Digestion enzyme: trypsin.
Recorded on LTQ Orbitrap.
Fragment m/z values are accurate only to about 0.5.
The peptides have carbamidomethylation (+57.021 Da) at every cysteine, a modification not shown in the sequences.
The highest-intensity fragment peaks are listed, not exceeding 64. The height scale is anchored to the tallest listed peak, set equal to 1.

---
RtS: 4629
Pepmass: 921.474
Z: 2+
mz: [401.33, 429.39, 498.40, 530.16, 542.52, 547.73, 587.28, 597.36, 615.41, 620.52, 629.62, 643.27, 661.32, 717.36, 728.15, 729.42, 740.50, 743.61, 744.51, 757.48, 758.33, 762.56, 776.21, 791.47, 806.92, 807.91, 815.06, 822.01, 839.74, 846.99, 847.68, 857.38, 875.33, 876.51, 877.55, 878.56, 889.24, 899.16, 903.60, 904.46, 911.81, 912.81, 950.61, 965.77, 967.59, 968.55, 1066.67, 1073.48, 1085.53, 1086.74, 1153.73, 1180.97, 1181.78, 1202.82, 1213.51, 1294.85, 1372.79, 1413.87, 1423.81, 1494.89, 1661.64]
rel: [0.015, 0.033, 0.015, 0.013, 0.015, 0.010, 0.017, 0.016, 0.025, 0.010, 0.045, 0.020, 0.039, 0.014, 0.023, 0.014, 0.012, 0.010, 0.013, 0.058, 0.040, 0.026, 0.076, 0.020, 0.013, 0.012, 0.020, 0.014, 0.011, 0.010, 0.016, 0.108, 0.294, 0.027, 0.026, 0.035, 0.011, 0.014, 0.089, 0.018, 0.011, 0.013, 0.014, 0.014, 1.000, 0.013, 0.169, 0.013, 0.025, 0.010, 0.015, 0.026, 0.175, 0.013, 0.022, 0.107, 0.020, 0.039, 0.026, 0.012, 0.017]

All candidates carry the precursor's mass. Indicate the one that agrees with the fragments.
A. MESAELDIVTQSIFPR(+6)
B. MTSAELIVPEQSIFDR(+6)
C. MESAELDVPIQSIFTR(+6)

C, i.e. MESAELDVPIQSIFTR(+6). Matched b and y ions per candidate: 11 for A, 2 for B and 19 for C.

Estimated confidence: secure
Fragment ions: y(3) at 429.39; y(5) at 629.62; y(6) at 757.48; y(8) at 967.59; y(9) at 1066.67; y(10) at 1181.78; y(11) at 1294.85; y(12) at 1423.81; b(6) at 661.32; b(7) at 776.21; b(8) at 875.33; b(10) at 1085.53; b(11) at 1213.51; b(13) at 1413.87; b(6)-H2O at 643.27; b(8)-H2O at 857.38; b(8) isotope at 876.51; y(8) isotope at 968.55